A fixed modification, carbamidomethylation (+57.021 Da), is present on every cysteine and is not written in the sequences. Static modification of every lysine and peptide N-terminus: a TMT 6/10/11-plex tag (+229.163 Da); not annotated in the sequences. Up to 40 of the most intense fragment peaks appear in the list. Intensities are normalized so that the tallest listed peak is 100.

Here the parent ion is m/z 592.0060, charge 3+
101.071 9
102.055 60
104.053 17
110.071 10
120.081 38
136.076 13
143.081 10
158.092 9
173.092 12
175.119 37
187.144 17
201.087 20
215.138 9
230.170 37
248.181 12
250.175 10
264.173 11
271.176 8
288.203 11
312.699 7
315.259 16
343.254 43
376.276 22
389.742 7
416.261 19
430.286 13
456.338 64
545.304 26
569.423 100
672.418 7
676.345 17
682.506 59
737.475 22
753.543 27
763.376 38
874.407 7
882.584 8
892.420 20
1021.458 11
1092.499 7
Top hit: LLLLAEESMEQLR
Estimated probability: 0.99
PTMs: only the fixed ones | Elemental formula: C75[13C]4H137N18[15N]O24S | Mass error: +3.0 ppm | Matched intensity: 77% | Backbone bonds with an ion: 12 of 12 | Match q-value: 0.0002 | From protein: Desmoplakin a (DSP, I3JTG4) | Residues: 122-134 | Measured neutral mass: 1772.996 Da | Residues whose order the peaks leave open: none
Peak assignments: 101.071: immonium Q, 102.055: immonium E, 104.053: immonium M, 158.092: y1-NH3, 173.092: int AE-CO, 175.119: y1, 201.087: int AE, 230.170: cleaved tag, 271.176: y2-NH3, 288.203: y2, 315.259: a1, 343.254: b1, 416.261: y3, 456.338: b2, 545.304: y4, 569.423: b3, 676.345: y5, 682.506: b4, 753.543: b5, 763.376: y6, 874.407: y7-H2O, 882.584: b6, 892.420: y7, 1021.458: y8, 1092.499: y9

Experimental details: Sample species: Oreochromis niloticus niloticus. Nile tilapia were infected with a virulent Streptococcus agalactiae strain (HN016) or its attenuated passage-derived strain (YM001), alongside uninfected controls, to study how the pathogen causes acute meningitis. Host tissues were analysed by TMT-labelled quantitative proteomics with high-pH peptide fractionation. Experimental condition: fraction: 10. Cleaved with trypsin. Spectra from Q Exactive, fragmentation method HCD.